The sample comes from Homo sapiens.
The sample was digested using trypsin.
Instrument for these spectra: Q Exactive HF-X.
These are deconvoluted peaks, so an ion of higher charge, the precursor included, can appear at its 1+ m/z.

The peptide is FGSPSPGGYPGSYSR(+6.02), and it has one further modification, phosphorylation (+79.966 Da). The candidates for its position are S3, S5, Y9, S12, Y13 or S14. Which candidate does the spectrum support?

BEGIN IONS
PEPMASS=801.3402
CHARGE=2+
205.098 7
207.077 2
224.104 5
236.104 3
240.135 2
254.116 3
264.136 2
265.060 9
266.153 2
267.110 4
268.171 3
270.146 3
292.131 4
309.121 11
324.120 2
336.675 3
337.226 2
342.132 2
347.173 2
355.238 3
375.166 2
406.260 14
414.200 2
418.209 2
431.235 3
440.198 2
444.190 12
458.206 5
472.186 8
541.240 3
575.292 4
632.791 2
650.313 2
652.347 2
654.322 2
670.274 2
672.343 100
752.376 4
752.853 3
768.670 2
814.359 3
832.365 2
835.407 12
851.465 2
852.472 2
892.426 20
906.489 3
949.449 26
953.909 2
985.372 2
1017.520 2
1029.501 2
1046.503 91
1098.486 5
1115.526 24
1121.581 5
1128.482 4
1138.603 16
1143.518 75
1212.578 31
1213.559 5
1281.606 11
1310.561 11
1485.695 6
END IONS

Position of the modification: S5. Written out: FGSPS(+79.97)PGGYPGSYSR(+6.02). What is seen for b3 at 292.131 and y12 at 1310.561 fits S5 and does not fit S3. Agreement with y8 at 892.426, y9 at 949.449 and y10 at 1046.503 is found for S5 but not for Y9. y6 at 672.343, y9 at 949.449 and y10 at 1046.503 can be matched with the modification on S5, but not with it on S12.

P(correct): 0.99
Annotated peaks: y6 at 672.343; y10 at 1046.503; y12-98 at 1212.578; y9 at 949.449; y11-98 at 1115.526; y8 at 892.426; y7 at 835.407; y12 at 1310.561; int(PS(+79.97)) at 265.060; b2 at 205.098; b5-98 at 458.206; y5 at 575.292; b3 at 292.131; y3 at 431.235; y2 at 268.171; b9-98 at 832.365; y13-98^2+ at 650.313; int(PGGY) at 375.166; y7^2+ at 418.209; a3 at 264.136